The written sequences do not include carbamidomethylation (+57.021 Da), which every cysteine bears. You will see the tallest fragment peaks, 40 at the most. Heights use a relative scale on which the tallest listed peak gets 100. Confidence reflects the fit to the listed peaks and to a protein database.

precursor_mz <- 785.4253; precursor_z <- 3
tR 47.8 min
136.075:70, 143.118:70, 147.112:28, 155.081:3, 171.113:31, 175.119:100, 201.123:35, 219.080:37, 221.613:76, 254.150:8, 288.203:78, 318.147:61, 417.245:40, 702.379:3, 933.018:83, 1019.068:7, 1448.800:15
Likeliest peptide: GLM(ox)ATPAKLNRQNQIAVDEIR (90%)
Chemical formula: C99H172N32O32S
Monoisotopic mass: 2353.2536 Da
Precursor error: +0.2 ppm
Share of listed intensity explained: 70%
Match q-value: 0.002
Protein's organism: Homo sapiens
Neutral mass: 2353.254 Da
Residues whose order the peaks leave open: G1-L2, A4-T5, P6-I15, A16-D18
Peak assignments: 143.118: a2, 171.113: b2, 175.119: y1, 219.080: int. M(ox)A, 254.150: b3-CH4SO, 288.203: y2, 318.147: b3, 417.245: y3, 702.379: y6, 933.018: y16 2+, 1019.068: y18 2+

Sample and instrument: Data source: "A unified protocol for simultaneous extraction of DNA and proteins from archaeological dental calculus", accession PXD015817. Sample from Homo sapiens. Calculus UV irradiated, milled and subsampled; proteins extracted with the unified DNA/protein protocol or modified FASP from 2 or 10 mg; tryptic digests run by nanoLC-MS/MS on a Q Exactive HF with an ACQUITY UPLC M-Class system. Conditions of this sample: material: archaeological dental calculus. Cleavage enzyme: trypsin.